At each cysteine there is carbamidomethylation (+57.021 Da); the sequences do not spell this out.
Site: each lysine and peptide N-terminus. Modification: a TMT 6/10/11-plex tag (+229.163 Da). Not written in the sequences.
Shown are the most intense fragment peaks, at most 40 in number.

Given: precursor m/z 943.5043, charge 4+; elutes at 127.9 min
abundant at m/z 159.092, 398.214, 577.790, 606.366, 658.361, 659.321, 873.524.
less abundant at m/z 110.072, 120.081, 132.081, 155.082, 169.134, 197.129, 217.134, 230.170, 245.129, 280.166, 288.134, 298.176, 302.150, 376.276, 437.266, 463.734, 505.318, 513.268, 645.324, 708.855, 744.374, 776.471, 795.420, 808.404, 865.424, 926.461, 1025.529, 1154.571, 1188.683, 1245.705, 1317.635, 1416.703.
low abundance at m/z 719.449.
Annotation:
| m/z | ion |
|---|---|
| 376.276 | y1 +K |
| 505.318 | y2 +E |
| 606.366 | y3 +T |
| 719.449 | y4 +I |
| 776.471 | y5 +G |
| 873.524 | y6 +P |
| 437.266 | y6 2+ |
| 1188.683 | y9 +PFA |
| 1245.705 | y10 +G |
| 658.361 | b4 |
| 795.420 | b5 +H |
| 398.214 | b5 2+ |
| 926.461 | b6 +M |
| 463.734 | b6 2+ |
| 1025.529 | b7 +V |
| 513.268 | b7 2+ |
| 1154.571 | b8 +E |
| 577.790 | b8 2+ |
| 1317.635 | b9 +Y |
| 659.321 | b9 2+ |
| 1416.703 | b10 +V |
| 708.855 | b10 2+ |
| 744.374 | b11 2+ +A |
| 808.404 | b12 2+ +Q |
| 865.424 | b13 2+ +N |
| 155.082 | GP internal |
| 169.134 | PV-CO internal |
| 197.129 | PV internal |
| 217.134 | PF-CO internal |
| 245.129 | PF internal |
| 280.166 | TPV-H2O internal |
| 288.134 | TW internal |
| 298.176 | TPV internal |
| 302.150 | GPF internal |
| 110.072 | imm(H) |
| 120.081 | imm(F) |
| 159.092 | imm(W) |
| 230.170 | intact tag |
Ranking:
1. EALDHMVEYVAQNTPVTWLVGPFAPGITEK [99%]
Formula: C168[13C]8H270N38[15N]2O49S; Calculated monoisotopic mass: 3769.9795 Da; Precursor mass error: +2.3 ppm; Explained intensity: 98%; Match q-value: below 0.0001; Protein: Perilipin-3 (PLIN3, O60664); Species: Homo sapiens; Neutral mass: 3769.988 Da; Residues the ladder does not order: E1-D4, T14-V20, P22-A24

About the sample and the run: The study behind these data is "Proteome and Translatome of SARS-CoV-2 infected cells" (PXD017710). Sample origin: Homo sapiens. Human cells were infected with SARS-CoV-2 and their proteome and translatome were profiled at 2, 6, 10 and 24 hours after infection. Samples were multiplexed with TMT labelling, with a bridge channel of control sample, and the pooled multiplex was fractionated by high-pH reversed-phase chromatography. Recorded for this sample: run type: fraction series; material: cells; fraction: 7. Enzyme: trypsin. Data were collected with HCD fragmentation on Q Exactive HF.